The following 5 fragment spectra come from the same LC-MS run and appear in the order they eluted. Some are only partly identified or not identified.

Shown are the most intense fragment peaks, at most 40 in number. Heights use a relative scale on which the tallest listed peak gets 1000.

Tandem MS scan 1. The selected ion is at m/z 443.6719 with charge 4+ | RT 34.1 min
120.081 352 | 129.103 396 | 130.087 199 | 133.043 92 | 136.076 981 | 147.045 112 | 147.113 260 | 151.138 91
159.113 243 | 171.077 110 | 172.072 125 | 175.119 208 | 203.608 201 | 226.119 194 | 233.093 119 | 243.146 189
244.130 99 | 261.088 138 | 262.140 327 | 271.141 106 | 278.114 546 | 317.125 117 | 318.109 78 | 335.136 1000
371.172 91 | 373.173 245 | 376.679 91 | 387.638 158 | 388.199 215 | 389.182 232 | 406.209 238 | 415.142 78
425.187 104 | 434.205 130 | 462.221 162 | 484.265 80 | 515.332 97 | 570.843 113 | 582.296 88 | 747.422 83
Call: YNGVFQEC(cam)C(cam)QAEDK plus an aluminium ion in place of three protons (+23.958 Da), site not determined
Confidence in the match: very likely, 90%
Not ruled out: none found
Fragment assignments: imm F = 120.081, y1-18 = 129.103, y1-17 = 130.087, imm C(cam) = 133.043, imm Y = 136.076, y1 = 147.113, int NG = 172.072, y2-18 = 244.130, b2-17 = 261.088, y2 = 262.140, int NGV = 271.141, b2 = 278.114, b3-18 = 317.125, b3-17 = 318.109, b3 = 335.136, y6^2 = 387.638, a4 = 406.209, y3 = 415.142, b4 = 434.205

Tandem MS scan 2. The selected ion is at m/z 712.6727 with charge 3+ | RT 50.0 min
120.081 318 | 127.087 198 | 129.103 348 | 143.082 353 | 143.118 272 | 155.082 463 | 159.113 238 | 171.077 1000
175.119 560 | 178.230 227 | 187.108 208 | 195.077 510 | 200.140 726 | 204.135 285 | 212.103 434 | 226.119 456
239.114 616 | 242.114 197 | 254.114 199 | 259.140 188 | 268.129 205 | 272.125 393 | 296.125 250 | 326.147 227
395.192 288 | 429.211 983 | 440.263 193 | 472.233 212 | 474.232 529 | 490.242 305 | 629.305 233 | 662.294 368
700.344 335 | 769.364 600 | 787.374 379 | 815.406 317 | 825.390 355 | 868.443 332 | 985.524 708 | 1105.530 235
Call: not identified

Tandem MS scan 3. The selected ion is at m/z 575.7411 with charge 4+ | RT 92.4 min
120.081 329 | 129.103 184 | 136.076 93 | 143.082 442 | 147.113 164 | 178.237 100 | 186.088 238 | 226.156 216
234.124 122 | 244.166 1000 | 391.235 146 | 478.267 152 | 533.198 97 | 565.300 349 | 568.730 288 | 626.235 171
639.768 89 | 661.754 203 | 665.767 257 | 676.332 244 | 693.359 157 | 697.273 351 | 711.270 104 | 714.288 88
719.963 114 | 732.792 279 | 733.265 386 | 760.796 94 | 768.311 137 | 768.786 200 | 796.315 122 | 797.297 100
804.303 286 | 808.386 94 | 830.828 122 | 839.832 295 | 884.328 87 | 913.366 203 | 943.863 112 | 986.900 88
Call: AAANFFSASC(cam)VPC(cam)ADQSSFPK plus a calcium ion in place of two protons (+37.947 Da), site not determined
Confidence in the match: very likely, 90%
Not ruled out: none found
Fragment assignments: imm F = 120.081, y1-18 = 129.103, b2 = 143.082, y1 = 147.113, int AN = 186.088, y2-18 = 226.156, y2 = 244.166, y3 = 391.235, y4 = 478.267, y5 = 565.300, y6-17 = 676.332, y6 = 693.359, y13^2 = 760.796, y14^2 = 796.315, y15-18^2 = 830.828, y15^2 = 839.832, y16^2 = 913.366, y17^2 = 986.900

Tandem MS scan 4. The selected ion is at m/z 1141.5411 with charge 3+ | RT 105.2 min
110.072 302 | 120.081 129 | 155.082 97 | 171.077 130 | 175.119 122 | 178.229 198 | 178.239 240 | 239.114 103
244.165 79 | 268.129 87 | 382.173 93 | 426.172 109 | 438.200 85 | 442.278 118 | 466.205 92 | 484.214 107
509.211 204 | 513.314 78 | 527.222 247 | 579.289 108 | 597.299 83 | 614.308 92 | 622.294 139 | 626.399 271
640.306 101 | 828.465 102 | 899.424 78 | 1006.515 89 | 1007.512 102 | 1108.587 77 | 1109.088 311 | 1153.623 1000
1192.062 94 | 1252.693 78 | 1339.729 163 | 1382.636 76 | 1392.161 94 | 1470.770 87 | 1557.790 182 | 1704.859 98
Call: (carb)-SGTHTLPVEQGDMQGHFSMSVPVESDIAPVAR
Confidence in the match: long shot, 35%
Not ruled out: none found
Fragment assignments: imm H = 110.072, imm F = 120.081, y1 = 175.119, int TH = 239.114, b4 = 426.172, y4 = 442.278, b5-18 = 509.211, y5 = 513.314, b5 = 527.222, b6-18 = 622.294, y6 = 626.399, b6 = 640.306, y8 = 828.465, y11 = 1153.623, y12 = 1252.693, y13 = 1339.729, y26^2 = 1392.161, y14 = 1470.770, y15 = 1557.790, y16 = 1704.859

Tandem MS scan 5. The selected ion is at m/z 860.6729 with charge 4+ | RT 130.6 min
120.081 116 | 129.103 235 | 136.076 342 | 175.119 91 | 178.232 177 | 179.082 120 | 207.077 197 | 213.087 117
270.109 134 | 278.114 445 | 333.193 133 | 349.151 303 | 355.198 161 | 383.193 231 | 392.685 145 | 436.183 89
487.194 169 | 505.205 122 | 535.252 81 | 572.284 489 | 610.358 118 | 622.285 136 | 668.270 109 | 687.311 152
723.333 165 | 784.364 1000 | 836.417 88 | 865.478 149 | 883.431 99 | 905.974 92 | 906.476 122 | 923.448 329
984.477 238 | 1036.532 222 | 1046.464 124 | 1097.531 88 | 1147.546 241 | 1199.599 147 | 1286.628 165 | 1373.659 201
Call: KVPDGLPSALEQLYMEH(cam)NNVYTVPDSYFR
Confidence in the match: long shot, 30%
Not ruled out: KVPDGLPSALEQLYME(cam)HNNVYTVPDSYFR [long shot, 5%]
The fragments leave the site open.
Fragment assignments, assuming the first: imm F = 120.081, imm Y = 136.076, y1 = 175.119, int PD = 213.087, int PDG = 270.109, int GLPS = 355.198, int PDGL = 383.193, y6^2 = 392.685, y4 = 572.284, b6 = 610.358, y5 = 687.311, y6 = 784.364, b9 = 865.478, y7 = 883.431, y8 = 984.477, y16^2 = 1046.464, b19^2 = 1097.531, y9 = 1147.546

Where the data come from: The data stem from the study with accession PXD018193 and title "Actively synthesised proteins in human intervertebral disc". Species sampled: Homo sapiens. Sample conditions: material: nucleus pulposus; clinical group: adolescent idiopathic scoliosis (young, non-degenerated); treatment: ex vivo explant culture with heavy arginine and lysine in hypoxia (1% oxygen); time: 7 days; medium: arginine- and lysine-free alpha-MEM with 10% dialysed FBS, Arg6 and Lys4. Enzyme used for proteolysis: trypsin. Acquisition details: instrument Orbitrap Fusion Lumos, fragmentation HCD.